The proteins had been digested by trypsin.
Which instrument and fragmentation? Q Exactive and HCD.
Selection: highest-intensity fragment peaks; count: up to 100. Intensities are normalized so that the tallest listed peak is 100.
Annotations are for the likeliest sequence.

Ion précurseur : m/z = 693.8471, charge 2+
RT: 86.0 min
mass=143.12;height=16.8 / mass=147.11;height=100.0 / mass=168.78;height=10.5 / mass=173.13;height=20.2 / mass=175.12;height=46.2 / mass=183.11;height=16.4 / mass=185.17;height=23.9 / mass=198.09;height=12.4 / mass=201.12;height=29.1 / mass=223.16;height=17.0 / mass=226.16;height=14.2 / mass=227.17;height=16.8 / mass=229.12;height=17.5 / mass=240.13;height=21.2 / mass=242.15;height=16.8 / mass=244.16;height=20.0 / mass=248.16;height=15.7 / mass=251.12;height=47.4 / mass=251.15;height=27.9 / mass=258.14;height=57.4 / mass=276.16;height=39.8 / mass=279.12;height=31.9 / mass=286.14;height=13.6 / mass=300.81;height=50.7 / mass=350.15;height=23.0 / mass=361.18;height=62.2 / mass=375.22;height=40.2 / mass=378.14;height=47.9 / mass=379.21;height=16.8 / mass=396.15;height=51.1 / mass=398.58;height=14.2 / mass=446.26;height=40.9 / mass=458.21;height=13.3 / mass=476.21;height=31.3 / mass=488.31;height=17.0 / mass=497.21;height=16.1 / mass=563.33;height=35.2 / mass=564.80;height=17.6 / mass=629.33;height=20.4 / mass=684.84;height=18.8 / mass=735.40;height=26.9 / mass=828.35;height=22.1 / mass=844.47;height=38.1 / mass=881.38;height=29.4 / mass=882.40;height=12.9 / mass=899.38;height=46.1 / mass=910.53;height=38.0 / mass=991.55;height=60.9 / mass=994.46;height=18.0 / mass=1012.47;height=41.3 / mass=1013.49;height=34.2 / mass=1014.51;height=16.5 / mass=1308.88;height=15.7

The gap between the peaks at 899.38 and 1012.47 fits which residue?
Spacing 113.09 -> leucine or isoleucine (L/I), residue mass 113.08.

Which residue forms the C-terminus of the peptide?
Lysine, K.

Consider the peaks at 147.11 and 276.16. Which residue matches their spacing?
The gap comes to 129.05. The residue that fits is glutamate (E), residue mass 129.04.

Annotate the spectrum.
y1 +K: 147.11
y2 +E: 276.16
y3 +V: 375.22
y4 +L: 488.31
y8: 844.47
y9 +F: 991.55
y10(2+) +H: 564.80
y11(2+) +E: 629.33
b3 +EEH: 396.15
b7: 828.35
b8 +A: 899.38
b9 +L: 1012.47
y2-H2O: 258.14
b3-H2O: 378.14
b8-H2O: 881.38
b9-H2O: 994.46
parent-H2O(2+): 684.84
internal-VE-CO: 201.12
internal-VE: 229.12
internal-GIA: 242.15
internal-N(+0.98)GI: 286.14

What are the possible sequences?
EEHFN(+0.98)GIALVEK
Reliability: fairly confident, 90%

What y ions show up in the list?
y1, y2, y3, y4, y8, y9, y10 and y11.